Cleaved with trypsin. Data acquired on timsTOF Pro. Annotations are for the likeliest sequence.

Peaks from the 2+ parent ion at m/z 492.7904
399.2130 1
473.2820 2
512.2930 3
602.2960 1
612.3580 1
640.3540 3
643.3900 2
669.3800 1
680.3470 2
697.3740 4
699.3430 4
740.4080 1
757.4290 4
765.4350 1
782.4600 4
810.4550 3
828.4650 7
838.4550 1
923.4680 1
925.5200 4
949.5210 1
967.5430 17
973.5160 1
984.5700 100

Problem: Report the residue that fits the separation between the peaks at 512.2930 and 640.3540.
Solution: The residue mass of glutamine (Q) is 128.0586, which matches the gap of 128.0610.

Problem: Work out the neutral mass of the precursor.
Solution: 983.566 Da, from (m/z − 1.00728) × 2.

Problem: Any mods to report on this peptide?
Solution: Modifications to report: none.

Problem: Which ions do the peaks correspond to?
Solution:
- 473.2820: y4
- 643.3900: y6 +GI
- 757.4290: y7 +N
- 828.4650: y8 +A
- 399.2130: b4
- 512.2930: b5 +I
- 640.3540: b6 +Q
- 697.3740: b7 +G
- 810.4550: b8 +L
- 740.4080: y7-17
- 680.3470: b7-17
- 612.3580: a6
- 669.3800: a7
- 782.4600: a8
- 984.5700: precursor

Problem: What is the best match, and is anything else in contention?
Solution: RANGIQGLR
Assignment confidence: 99%
Runners-up: n/a